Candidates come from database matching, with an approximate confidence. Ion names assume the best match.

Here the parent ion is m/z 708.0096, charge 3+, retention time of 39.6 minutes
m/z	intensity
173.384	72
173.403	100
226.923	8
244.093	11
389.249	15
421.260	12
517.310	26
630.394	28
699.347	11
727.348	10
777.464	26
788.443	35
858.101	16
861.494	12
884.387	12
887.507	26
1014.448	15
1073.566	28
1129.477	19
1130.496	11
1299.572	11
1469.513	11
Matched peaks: 389.249 [y3 +ITR]; 517.310 [y4 +Q]; 630.394 [y5 +L]; 777.464 [y6 +F]; 727.348 [b6]; 1014.448 [b9 +TDA]; 1129.477 [b10 +D]; 699.347 [a6]
Putative peptide: DLTHM[+15.9949]LTDADSEFLQITR
Confidence: 0.90
Mods: oxidation on M5
Calculated mass: 2121.0048 Da
Mass error: +1.0 ppm
Share of listed intensity explained: 29%
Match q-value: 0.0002
Protein: [acyl-carrier-protein] S-malonyltransferase (baeC, A0A0D8FSJ5)
Organism: Ferrimicrobium acidiphilum
Order not fixed by the main ion series: D1-L6, T7-A9, S11-E12, I16-R18

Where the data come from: Source species: Ferrimicrobium acidiphilum DSM 19497. The study asks which respiratory proteins let the acidophilic actinobacterium Ferrimicrobium acidiphilum oxidise extracellular ferrous iron, combining in situ absorbance kinetics on intact cells with genomic and proteomic analysis. For the proteome, a single cell pellet was digested and fractionated offline into 12 fractions, each analysed by LC-MS/MS. Sample details: run type: fraction series; strain: DSM 19497; material: cells; fraction: basic reverse phase fraction 11. Peptides were produced with trypsin as the protease. Instrument used: Orbitrap Fusion. Fragmentation used: HCD.